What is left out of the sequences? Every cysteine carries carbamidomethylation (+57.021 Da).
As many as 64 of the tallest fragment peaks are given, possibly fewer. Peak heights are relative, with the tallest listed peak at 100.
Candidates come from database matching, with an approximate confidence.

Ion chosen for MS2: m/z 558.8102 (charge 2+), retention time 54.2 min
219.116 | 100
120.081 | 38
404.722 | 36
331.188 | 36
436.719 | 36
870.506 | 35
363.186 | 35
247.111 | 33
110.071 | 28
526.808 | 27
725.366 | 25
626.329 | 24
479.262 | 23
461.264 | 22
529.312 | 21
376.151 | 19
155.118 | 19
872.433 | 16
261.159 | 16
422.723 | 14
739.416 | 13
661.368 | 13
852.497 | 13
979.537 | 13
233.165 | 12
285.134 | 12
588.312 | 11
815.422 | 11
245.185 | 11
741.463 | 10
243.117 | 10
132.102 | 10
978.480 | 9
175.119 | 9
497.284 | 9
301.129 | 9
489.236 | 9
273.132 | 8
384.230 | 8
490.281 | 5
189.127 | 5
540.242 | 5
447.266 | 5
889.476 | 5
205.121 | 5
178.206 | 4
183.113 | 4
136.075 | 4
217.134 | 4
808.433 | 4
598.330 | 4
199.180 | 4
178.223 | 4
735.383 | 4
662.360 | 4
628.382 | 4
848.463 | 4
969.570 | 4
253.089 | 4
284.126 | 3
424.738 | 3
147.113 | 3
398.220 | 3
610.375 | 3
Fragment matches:
* 132.102 = y1
* 245.185 = y2
* 529.312 = y4
* 628.382 = y5
* 741.463 = y6
* 870.506 = y7
* 969.570 = y8
* 247.111 = b2
* 376.151 = b3
* 489.236 = b4
* 725.366 = b6
* 363.186 = b6++
* 872.433 = b7
* 436.719 = b7++
* 852.497 = y7-H2O
* 183.113 = b2-CH4SO
* 661.368 = b6-CH4SO
* 808.433 = b7-CH4SO
* 219.116 = a2
* 526.808 = parent-CH4SO++
* 233.165 = int FL-CO
* 261.159 = int FL
* 285.134 = int HF
* 398.220 = int HFL
* 479.262 = int ELVH
* 497.284 = int LVHF
* 110.071 = imm H
* 120.081 = imm F
Match: M[+15.9949]VELVHFLL (99%)
Elemental formula: C53H85N11O13S; Theoretical neutral mass: 1115.6049 Da; Explained intensity: 63%; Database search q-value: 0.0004; Neutral mass: 1115.606 Da; Termini: one end was not made by the enzyme

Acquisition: Experimental condition: run type: standard; material: synthetic tryptic peptide pool. The peptide ions were fragmented by HCD; the mass spectrometer was Orbitrap Fusion ETD. The sample consists of synthetic peptides.